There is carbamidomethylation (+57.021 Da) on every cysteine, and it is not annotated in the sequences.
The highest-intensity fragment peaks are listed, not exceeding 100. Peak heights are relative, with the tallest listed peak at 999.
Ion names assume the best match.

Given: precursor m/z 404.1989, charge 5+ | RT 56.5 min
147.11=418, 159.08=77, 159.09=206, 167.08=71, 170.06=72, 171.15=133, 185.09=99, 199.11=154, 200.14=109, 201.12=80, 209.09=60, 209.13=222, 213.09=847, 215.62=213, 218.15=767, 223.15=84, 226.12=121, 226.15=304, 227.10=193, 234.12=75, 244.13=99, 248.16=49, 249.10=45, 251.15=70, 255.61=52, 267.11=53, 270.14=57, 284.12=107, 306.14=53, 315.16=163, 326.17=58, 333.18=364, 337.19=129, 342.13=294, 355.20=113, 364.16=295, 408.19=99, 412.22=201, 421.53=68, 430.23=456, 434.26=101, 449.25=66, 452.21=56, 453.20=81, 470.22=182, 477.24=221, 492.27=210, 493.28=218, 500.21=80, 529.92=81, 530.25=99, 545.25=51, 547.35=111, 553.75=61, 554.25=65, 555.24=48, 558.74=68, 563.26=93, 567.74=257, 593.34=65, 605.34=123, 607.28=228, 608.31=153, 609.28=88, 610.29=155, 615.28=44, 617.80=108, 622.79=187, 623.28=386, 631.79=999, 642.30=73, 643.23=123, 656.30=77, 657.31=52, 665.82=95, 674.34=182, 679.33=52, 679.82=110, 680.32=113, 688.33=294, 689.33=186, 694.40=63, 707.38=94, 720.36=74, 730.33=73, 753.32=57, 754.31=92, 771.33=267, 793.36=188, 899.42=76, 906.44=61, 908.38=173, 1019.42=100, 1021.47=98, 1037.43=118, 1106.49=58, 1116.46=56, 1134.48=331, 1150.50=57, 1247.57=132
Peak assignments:
y1 147.11
y2 218.15
y3 333.18
y4 430.23
y4++ 215.62
y6 642.30
b2 226.15
b3 355.20
b4 470.22
b5 656.30
b6 771.33
b7 899.42
b9++ 563.26
b10++ 631.79
b10+++ 421.53
b11++ 688.33
b13+++ 529.92
y2-H2O 200.14
y2-NH3 201.12
y3-H2O 315.16
y4-H2O 412.22
b2-NH3 209.13
b3-H2O 337.19
b4-H2O 452.21
b4-NH3 453.20
b4-NH3++ 227.10
b6-H2O 753.32
b6-NH3 754.31
b10-H2O++ 622.79
b10-NH3++ 623.28
b11-H2O++ 679.33
b11-NH3++ 679.82
PD-CO internal 185.09
PD internal 213.09
HI-CO internal 223.15
DK internal 244.13
EH-H2O internal 249.10
HI internal 251.15
EH internal 267.11
PDA internal 284.12
IPD internal 326.17
PED internal 342.13
PEH internal 364.16
PEHI internal 477.24
PEHIPD internal 689.33
W immonium 159.09
b13+++ M+1 530.25
b11-NH3++ M+1 680.32
Suggested sequence: KPEDWDKPEHIPDPDAK (99%)
Modifications: none
Calculated mass: 2015.9589 Da
Mass error: -0.4 ppm
Share of listed intensity explained: 64%
Cleavages seen: 13 of 16
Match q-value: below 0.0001
Order not fixed by the main ion series: K1-P2, P8-E9, P12-D13

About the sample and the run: The origin of the sample is Mytilus edulis. Sample conditions: material: digestive gland mitochondria; extract: phosphoprotein enrichment; treatment: normoxic control. Proteolysis: trypsin. Measurements were performed with Q Exactive as the instrument.